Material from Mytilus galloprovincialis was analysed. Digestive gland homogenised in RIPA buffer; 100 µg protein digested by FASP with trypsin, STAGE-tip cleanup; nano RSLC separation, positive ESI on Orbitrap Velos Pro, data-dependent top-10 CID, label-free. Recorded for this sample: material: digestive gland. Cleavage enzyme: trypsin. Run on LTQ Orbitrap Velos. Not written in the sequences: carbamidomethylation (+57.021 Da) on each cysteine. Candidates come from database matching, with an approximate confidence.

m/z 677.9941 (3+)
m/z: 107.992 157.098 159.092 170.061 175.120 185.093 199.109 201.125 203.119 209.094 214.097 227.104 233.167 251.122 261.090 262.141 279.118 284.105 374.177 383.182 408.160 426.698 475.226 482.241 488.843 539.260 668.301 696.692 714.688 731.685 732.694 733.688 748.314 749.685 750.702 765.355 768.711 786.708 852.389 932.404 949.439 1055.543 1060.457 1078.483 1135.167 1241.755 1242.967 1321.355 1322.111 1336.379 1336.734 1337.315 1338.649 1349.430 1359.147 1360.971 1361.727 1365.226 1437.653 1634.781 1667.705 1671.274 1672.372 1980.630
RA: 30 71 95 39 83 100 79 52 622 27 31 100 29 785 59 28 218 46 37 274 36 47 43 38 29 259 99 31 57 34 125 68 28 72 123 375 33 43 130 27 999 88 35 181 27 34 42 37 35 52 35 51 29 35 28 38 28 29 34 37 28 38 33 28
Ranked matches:
1. ATYNIIFMEPSPEGGSYR	fairly confident
Mods: none
Calculated mass: 2030.9408 Da
Precursor error: +9.7 ppm
Share of listed intensity explained: 63%
Bonds covered: 8 of 17
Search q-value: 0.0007
Measured neutral mass: 2030.960 Da
Order not shown by the fragments: A1-M8, G15-Y17
Peak annotations: 175.120 y1; 482.241 y4; 539.260 y5; 668.301 y6; 765.355 y7; 383.182 y7^2; 852.389 y8; 426.698 y8^2; 949.439 y9; 475.226 y9^2; 1078.483 y10; 374.177 y7-H2O^2; 932.404 y9-NH3; 157.098 int PS-CO; 185.093 int PS; 199.109 int EP-CO; 209.094 int EP-H2O; 227.104 int EP; 251.122 int FM-CO; 261.090 int ME; 279.118 int FM; 408.160 int FME